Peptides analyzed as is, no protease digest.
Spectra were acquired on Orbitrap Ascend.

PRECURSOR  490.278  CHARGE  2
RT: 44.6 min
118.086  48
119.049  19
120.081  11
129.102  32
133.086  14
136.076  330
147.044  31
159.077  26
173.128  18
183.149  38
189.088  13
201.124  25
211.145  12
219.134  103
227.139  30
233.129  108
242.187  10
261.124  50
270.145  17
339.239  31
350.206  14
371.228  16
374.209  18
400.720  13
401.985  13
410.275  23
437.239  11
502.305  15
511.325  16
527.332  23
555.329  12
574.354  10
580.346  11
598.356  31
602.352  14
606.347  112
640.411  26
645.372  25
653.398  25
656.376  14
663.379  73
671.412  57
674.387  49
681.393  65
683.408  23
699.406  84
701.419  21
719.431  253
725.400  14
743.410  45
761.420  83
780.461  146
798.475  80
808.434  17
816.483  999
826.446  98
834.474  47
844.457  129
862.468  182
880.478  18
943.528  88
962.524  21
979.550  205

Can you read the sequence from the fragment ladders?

The 2+ precursor at m/z 490.278 corresponds to a neutral mass of 978.541 Da.

y ions read from the C-terminal end; the starting point is water plus a proton (19.018):
y1 118.086: +99.068 = V
y2 219.134: +101.048 = T
y ion 606.347: +387.213 = a gap of unknown composition
y ion 719.431: +113.084 = L/I
y ion 816.483: +97.052 = P
From the last y ion to the whole peptide (MH+): 163.07 = Y

b-ion ladder, read starting at the N-terminus, from a single proton (1.007):
b2 261.124: +260.117 = a mass that would fit L/I + M(+15.99), or P + Y
b3 374.209: +113.085 = L/I
b4 502.305: +128.096 = K
b6 674.387: +172.082 = a mass that would fit A + T
b7 761.420: +87.033 = S
b8 862.468: +101.048 = T
Difference between MH+ less water and the last b ion: 99.07 = V

The steps fix YPLK[172.082]STV, where a mass stands for residues that they leave open. Any L could be I.

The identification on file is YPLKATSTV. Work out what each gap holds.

The gap of 172.082 is AT, calculated 172.085.
Its calculated mass is 978.539 Da, and the precursor gives 978.541.

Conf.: 99%
Peak identities: y1 (118.086) | imm(Y) (136.076) | int. PL-CO (183.149) | int. TS (189.088) | y2-H2O (201.124) | int. PL (211.145) | y2 (219.134) | a2 (233.129) | int. LK (242.187) | b2 (261.124) | int. PLK (339.239) | b3 (374.209) | int. PLKA (410.275) | b4 (502.305) | int. PLKAT (511.325) | b5-H2O (555.329) | int. PLKATS (598.356) | y6 (606.347) | b6-H2O (656.376) | b6 (674.387) | y7-H2O (701.419) | y7 (719.431) | b7-H2O (743.410) | b7 (761.420) | y8-H2O (798.475) | y8 (816.483) | a8 (834.474) | b8-H2O (844.457) | b8 (862.468) | p (979.550)